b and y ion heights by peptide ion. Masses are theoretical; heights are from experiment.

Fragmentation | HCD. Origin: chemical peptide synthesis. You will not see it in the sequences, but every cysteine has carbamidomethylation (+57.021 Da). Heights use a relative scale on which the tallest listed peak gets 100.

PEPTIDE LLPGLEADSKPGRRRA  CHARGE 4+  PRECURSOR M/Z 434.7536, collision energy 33
227.175 <20.0> b2; 246.156 <2.0> y2; 309.858 <44.0> y8+++; 348.200 <6.0> y9+++; 356.720 <18.0> y6++; 371.879 <5.0> y10+++; 414.894 <4.0> y11+++; 420.767 <3.0> y7++; 452.588 <10.0> y12+++; 464.283 <39.0> y8++
471.595 <26.0> y13+++; 503.946 <100.0> y14+++; 512.787 <9.0> b10++; 521.797 <13.0> y9++; 557.315 <34.0> y10++; 621.837 <43.0> y11++; 678.379 <24.0> y12++; 706.889 <74.0> y13++; 755.416 <1.0> y14++

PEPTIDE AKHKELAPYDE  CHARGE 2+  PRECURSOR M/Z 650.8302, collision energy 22
200.139 <21.4> b2; 263.087 <14.3> y2; 519.790 <28.6> b9++; 523.203 <78.6> y4; 551.264 <35.7> y9++; 577.304 <100.0> b10++; 594.241 <21.4> y5; 707.420 <21.4> b6; 778.457 <57.1> b7; 1101.521 <21.4> y9

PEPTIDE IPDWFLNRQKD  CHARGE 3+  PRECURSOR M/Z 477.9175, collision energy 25
134.045 <1.0> y1; 211.144 <2.0> b2; 262.140 <1.0> y2; 460.751 <2.0> y7++; 553.791 <11.0> y8++; 611.304 <19.0> y9++; 659.319 <1.0> b5; 659.831 <100.0> y10++; 660.342 <68.0> y5; 773.426 <2.0> y6
920.495 <2.0> y7

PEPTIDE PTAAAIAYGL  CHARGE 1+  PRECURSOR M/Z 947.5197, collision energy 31
189.123 <2.0> y2; 199.108 <9.0> b2; 270.145 <24.0> b3; 341.182 <50.0> b4; 352.187 <5.0> y3; 412.219 <100.0> b5; 423.224 <3.0> y4; 525.303 <42.0> b6; 536.308 <2.0> y5; 596.340 <29.0> b7
759.404 <3.0> b8